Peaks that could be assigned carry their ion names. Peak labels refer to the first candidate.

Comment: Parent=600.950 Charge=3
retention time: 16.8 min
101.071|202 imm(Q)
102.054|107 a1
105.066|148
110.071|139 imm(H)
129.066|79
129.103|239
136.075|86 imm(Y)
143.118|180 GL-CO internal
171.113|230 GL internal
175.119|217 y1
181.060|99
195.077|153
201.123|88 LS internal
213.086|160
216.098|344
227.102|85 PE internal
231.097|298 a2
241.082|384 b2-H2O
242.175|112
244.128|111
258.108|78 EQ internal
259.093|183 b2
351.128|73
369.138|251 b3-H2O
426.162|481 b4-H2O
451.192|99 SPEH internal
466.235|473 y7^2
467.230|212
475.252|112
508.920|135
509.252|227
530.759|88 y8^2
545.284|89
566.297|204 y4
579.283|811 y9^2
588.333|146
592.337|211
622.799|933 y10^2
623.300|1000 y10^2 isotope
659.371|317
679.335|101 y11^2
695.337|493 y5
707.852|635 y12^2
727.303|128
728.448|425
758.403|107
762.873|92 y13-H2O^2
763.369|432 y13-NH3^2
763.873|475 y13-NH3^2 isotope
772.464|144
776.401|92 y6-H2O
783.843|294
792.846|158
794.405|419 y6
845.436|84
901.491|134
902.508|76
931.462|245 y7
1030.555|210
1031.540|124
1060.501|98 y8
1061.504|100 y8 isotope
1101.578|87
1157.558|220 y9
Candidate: EEQGLSPEHVEVYER
Certainty: almost certain, 99%
Close rivals: none in contention
PTMs: none
Bond coverage: 11 of 14
Species: Homo sapiens
Precursor neutral mass: 1799.828 Da
Peptide ends: one end was not made by the enzyme

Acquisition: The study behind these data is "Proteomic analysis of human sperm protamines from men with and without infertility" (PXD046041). The sample was obtained from Homo sapiens. The sample: material: sperm; extract: acid-extracted protamines, gel bands of protamine 1 and 2. The proteins had been digested by trypsin. Instrument used: Orbitrap Fusion Lumos.